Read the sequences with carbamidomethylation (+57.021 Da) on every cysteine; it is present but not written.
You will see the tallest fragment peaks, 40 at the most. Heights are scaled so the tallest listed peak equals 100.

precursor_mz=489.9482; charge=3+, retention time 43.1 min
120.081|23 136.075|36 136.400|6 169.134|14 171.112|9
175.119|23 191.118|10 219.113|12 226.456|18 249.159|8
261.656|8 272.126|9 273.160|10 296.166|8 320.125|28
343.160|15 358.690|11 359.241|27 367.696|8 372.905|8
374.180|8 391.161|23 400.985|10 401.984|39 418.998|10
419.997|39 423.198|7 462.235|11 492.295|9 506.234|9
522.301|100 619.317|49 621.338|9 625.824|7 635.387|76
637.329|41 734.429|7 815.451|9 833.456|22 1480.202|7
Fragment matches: {"Y immonium": 136.075, "y(1)": 175.119, "y(4)++": 261.656, "b(7)-H2O++": 358.690, "y(3)": 359.241, "b(7)++": 367.696, "b(4)": 423.198, "b(5)-H2O": 506.234, "y(4)": 522.301, "b(6)-H2O": 619.317, "y(5)": 635.387, "b(6)": 637.329, "b(8)-H2O": 815.451, "b(8)": 833.456}
Top hit: EGVHTLPVLYALR
Certainty: very high, 99%
Mods: none | Formula: C68H110N18O18 | Calculated monoisotopic mass: 1466.8245 Da | Error: -1.2 ppm | Intensity explained: 54% | Bond coverage: 7 of 12 | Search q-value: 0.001 | Stretches of unproven order: E1-H4, T5-L6, A11-L12

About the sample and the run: Experimental condition: organism: Mycobacterium smegmatis; material: cell lysate immunoprecipitate; treatment: anti-FLAG pull-down; time: 12 h growth. Protease for the digest: trypsin. Instrument = orbitrap; fragmentation = HCD.